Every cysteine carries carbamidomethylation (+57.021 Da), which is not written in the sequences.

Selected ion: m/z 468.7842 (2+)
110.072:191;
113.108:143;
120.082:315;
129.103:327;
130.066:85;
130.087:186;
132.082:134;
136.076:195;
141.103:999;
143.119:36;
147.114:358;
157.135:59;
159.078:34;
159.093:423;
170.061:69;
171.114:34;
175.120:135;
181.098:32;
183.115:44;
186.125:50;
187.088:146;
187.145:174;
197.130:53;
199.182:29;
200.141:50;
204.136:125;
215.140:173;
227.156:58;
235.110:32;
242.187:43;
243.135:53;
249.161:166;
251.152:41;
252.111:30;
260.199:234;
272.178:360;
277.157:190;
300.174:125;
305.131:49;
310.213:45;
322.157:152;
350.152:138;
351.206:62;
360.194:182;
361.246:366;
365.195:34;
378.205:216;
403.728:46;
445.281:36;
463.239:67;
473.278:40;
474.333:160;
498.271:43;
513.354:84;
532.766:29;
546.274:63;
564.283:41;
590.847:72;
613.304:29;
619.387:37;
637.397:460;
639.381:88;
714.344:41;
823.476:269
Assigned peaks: 147.114 (y1 +K), 260.199 (y2 +L), 361.246 (y3 +T), 474.333 (y4 +L), 637.397 (y5 +Y), 823.476 (y6 +W), 300.174 (b2 +IW), 463.239 (b3 +Y), 129.103 (y1-18), 130.087 (y1-17), 242.187 (y2-18), 619.387 (y5-18), 403.728 (y6-17^2), 272.178 (a2), 360.194 (int(YLT-18)), 378.205 (int(YLT)), 564.283 (int(WYLT)), 136.076 (Imm-Y), 159.093 (Imm-W)
Putative IDs: {"IWYLTLK": "confident"}
Mods: none; Molecular formula: C48H73N9O10; Mass error: +6.2 ppm; Explained intensity: 47%; Backbone bonds with an ion: 6 of 6; Species: Candida albicans; Precursor neutral mass: 935.554 Da; Order not fixed by the main ion series: none

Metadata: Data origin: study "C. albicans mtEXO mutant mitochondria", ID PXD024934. Sample organism: Candida albicans. Sample conditions: material: isolated mitochondria; extract: FASP trypsin digest. The digestion used trypsin. Fragment spectra were generated by HCD and measured on LTQ Orbitrap Elite.